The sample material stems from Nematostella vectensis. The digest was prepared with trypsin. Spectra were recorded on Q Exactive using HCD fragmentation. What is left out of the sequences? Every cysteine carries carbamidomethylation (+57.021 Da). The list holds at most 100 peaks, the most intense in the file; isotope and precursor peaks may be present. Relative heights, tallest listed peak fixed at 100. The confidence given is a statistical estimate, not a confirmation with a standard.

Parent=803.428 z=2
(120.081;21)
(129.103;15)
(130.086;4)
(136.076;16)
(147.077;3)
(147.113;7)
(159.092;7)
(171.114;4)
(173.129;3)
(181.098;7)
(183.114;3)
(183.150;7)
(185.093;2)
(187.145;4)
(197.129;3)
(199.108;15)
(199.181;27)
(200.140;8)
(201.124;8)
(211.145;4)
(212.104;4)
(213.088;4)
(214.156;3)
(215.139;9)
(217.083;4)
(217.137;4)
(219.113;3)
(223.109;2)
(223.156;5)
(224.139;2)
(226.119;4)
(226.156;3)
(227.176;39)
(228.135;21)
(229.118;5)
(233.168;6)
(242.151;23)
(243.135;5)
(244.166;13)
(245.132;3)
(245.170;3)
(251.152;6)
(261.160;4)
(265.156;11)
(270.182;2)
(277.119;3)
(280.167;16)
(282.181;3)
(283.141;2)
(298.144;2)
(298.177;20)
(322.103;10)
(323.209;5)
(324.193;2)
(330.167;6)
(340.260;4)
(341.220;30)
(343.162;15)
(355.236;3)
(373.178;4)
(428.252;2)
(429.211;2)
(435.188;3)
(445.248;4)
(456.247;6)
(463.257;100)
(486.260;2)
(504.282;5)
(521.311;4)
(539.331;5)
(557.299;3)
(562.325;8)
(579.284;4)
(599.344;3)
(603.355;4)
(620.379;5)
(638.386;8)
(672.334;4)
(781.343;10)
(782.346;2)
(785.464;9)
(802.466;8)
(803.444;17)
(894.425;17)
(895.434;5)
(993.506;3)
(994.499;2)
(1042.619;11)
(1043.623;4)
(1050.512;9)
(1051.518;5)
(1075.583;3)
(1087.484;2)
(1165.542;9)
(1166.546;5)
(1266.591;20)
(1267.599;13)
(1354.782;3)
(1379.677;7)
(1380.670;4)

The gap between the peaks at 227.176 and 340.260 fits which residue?
With a residue mass of 113.084, leucine or isoleucine (L/I) matches the gap of 113.084.

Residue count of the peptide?
15 residues in total.

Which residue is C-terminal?
K (lysine).

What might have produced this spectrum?
LLITDGVLSDMEATK, 0.99

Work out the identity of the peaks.
227.176 -> b2; 199.181 -> a2; 1266.591 -> y12; 894.425 -> y8; 129.103 -> y1-H2O; 1267.599 -> y12+i; 781.343 -> y7; 1050.512 -> y10; 1165.542 -> y11; 1379.677 -> y13; 147.113 -> y1; 330.167 -> internal ITD; 1166.546 -> y11+i; 1051.518 -> y10+i; 895.434 -> y8+i; 579.284 -> y5; 1380.670 -> y13+i; 130.086 -> y1-NH3; 340.260 -> b3; 270.182 -> internal GVL; 782.346 -> y7+i